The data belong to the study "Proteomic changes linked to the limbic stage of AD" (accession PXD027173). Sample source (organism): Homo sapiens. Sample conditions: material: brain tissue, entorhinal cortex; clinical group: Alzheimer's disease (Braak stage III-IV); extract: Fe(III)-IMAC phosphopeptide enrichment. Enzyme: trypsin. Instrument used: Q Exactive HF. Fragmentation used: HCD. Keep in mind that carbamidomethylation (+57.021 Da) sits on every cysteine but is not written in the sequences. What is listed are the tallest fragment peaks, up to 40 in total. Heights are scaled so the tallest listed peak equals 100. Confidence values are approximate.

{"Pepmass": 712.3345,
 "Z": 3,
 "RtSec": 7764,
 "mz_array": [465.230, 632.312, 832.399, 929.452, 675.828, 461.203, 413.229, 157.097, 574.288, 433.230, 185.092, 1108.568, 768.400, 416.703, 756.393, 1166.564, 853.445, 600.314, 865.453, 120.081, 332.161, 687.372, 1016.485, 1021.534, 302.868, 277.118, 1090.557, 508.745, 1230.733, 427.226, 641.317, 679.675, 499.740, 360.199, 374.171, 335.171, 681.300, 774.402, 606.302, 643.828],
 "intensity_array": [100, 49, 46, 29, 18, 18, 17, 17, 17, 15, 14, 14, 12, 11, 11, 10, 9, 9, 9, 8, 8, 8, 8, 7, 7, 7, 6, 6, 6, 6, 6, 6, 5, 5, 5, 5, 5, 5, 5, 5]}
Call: SPFEIIS(+79.97)PPASPPEM(+15.99)VGQR, likely; or SPFEIISPPAS(+79.97)PPEM(+15.99)VGQR, unlikely
Localization is not certain.
Protein: Microtubule-associated protein 1A (MAP1A, P78559)
Interpreted peaks (best match): y3+ = 360.199, y5+ = 606.302, y7+ = 832.399, y7++ = 416.703, y8+ = 929.452, y8++ = 465.230, y9+ = 1016.485, y9++ = 508.745, y12++ = 641.317, b2+ = 185.092, b3+ = 332.161, b4+ = 461.203, b5+ = 574.288, b6+ = 687.372, y7-CH4SO+ = 768.400, y8-CH4SO+ = 865.453, y8-CH4SO++ = 433.230, y9-H2O++ = 499.740, y11-H2O+ = 1166.564, y12-H2O++ = 632.312, y13-H3PO4++ = 675.828, b7-H3PO4+ = 756.393, b8-H3PO4+ = 853.445, b10-H3PO4+ = 1021.534, b11-H3PO4+ = 1108.568, a2+ = 157.097, precursor-H3PO4+++ = 679.675, internal-FE = 277.118, internal-PFE = 374.171, immonium F = 120.081